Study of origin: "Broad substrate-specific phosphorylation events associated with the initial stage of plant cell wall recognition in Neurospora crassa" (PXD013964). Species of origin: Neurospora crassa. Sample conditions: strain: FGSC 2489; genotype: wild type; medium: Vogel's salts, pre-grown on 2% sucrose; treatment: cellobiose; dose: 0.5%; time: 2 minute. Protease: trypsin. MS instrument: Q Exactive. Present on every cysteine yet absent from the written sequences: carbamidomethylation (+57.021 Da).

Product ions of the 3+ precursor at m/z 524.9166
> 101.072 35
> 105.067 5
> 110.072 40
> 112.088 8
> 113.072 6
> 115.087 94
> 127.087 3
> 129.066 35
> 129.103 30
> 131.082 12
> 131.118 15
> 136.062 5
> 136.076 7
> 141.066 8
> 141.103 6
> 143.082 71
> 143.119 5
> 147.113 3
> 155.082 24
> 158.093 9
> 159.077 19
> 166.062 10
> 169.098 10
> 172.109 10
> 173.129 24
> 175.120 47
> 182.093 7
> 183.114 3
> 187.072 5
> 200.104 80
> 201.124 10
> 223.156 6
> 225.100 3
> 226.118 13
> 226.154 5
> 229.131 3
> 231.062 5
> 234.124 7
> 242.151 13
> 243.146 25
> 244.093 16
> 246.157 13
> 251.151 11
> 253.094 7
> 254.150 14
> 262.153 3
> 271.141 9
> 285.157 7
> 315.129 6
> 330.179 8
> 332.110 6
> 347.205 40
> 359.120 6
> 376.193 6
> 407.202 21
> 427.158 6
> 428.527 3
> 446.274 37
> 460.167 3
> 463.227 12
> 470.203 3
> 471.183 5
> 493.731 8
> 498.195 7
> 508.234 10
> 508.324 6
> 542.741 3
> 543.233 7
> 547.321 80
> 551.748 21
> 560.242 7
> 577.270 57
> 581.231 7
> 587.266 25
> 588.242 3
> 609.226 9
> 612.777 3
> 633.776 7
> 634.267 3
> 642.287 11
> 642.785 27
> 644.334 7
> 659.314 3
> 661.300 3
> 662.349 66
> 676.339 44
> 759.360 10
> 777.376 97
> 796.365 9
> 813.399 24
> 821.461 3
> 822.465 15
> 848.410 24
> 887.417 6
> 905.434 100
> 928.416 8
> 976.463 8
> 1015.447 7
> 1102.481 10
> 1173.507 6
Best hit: ASLQASSDHVNSNSR
Confidence: almost certain, 99%
Modified residues: none
Theoretical neutral mass: 1571.7288 Da
Share of listed intensity explained: 30%
Cleavages seen: 12 of 14
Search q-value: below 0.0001
Species: Neurospora crassa
Precursor neutral mass: 1571.728 Da
Peak labels: 175.120 [y1], 262.153 [y2], 376.193 [y3], 463.227 [y4], 577.270 [y5], 676.339 [y6], 813.399 [y7], 407.202 [y7^2+], 928.416 [y8], 1015.447 [y9], 508.234 [y9^2+], 1102.481 [y10], 551.748 [y10^2+], 1173.507 [y11], 587.266 [y11^2+], 159.077 [b2], 158.093 [y1-NH3], 560.242 [y5-NH3], 659.314 [y6-NH3], 796.365 [y7-NH3], 542.741 [y10-H2O^2+], 543.233 [y10-NH3^2+], 642.287 [y12-H2O^2+], 642.785 [y12-NH3^2+], 141.066 [b2-H2O], 254.150 [b3-H2O], 131.082 [a2], 427.158 [internal-SSDH], 101.072 [immonium Q], 110.072 [immonium H], 112.088 [immonium R-NH3]